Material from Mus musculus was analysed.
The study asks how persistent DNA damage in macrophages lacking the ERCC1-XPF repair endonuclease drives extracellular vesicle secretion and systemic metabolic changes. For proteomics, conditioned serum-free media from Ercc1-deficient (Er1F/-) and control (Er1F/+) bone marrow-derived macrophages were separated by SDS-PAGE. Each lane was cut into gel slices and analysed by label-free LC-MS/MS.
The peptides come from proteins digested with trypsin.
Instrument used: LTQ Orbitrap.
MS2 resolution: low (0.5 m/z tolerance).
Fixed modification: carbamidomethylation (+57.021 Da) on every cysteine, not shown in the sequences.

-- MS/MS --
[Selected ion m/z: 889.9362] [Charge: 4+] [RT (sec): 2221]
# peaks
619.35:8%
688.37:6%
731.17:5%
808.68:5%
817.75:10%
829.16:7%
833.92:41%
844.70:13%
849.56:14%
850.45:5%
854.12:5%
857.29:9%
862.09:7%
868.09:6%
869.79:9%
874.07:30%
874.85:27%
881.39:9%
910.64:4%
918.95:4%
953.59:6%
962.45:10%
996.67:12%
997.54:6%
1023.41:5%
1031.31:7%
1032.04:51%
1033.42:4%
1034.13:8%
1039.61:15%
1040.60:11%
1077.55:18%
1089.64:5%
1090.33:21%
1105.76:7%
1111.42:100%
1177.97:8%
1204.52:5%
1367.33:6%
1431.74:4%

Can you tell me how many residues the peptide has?
It contains 29 residues.

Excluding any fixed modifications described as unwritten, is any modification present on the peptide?
Reportable modification: yes; oxidation on M8.

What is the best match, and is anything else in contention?
LITLEEEM(ox)TKYKPESDELTAEKITEFCHR [99%]

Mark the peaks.
1090.33 = y8, 1077.55 = y26^3+, 1039.61 = y25^3+, 849.56 = y6, 996.67 = y24^3+, 962.45 = y7, 817.75 = y13^2+ or b21-17^3+, 619.35 = y4, 1204.52 = b10, 850.45 = y6 M+1

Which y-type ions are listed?
y4, y6, y7, y8, y24, y25 and y26.

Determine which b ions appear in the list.
b10.

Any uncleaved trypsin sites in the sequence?
The enzyme failed to cut after K10 and K22, giving a count of 2.

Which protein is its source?
Protein disulfide-isomerase (P4hb, P09103), residues 319 to 347.